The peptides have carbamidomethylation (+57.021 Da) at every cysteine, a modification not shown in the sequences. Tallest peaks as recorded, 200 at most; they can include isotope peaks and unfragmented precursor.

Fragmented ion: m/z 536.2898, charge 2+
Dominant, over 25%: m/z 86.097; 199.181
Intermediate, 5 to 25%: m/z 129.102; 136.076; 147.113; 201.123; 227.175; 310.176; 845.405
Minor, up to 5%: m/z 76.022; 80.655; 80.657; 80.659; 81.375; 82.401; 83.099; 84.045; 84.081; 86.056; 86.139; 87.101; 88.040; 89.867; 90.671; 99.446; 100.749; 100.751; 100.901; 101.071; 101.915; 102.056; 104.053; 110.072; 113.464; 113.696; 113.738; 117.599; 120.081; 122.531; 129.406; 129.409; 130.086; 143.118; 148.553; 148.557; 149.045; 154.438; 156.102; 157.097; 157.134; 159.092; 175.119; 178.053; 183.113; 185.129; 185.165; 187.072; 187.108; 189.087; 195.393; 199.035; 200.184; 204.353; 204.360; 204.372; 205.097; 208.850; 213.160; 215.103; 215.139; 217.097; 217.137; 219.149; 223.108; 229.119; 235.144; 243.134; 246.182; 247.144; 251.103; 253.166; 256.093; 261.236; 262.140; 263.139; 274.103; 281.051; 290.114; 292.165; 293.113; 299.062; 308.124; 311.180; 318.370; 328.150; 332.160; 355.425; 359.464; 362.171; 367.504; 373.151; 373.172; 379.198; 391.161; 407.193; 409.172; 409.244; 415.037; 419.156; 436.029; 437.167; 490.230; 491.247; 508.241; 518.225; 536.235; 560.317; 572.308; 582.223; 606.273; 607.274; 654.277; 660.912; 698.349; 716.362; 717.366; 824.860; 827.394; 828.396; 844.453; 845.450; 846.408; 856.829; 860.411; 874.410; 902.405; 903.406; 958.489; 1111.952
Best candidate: LIEGSYVYK, 99%
Modified residues: none
Theoretical neutral mass: 1070.5648 Da
Precursor error: +0.2 ppm
Intensity explained: 74%
Backbone bonds with an ion: 7 of 8
Observed mass: 1070.565 Da
Stretches of unproven order: G4-S5
Peak annotations: 147.113 is y1, 310.176 is y2, 409.244 is y3, 572.308 is y4, 716.362 is y6, 845.405 is y7, 958.489 is y8, 227.175 is b2, 129.102 is y1-H2O, 130.086 is y1-NH3, 292.165 is y2-H2O, 698.349 is y6-H2O, 827.394 is y7-H2O, 199.181 is a2, 187.072 is internal EG, 215.139 is internal IE-CO, 223.108 is internal SY-CO, 235.144 is internal YV-CO, 243.134 is internal IE, 251.103 is internal SY, 256.093 is internal EGS-H2O, 263.139 is internal YV, 274.103 is internal EGS, 290.114 is internal GSY-H2O, 308.124 is internal GSY, 407.193 is internal GSYV, 437.167 is internal EGSY, 84.045 is Imm-E-H2O, 84.081 is Imm-K-NH3, 86.097 is Imm-L/I, 102.056 is Imm-E, 136.076 is Imm-Y, 87.101 is Imm-L/I+i, 200.184 is a2+i, 311.180 is y2+i, 717.366 is y6+i, 828.396 is y7-H2O+i, 846.408 is y7+i

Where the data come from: Proteolysis was carried out with trypsin. The instrument was Q Exactive.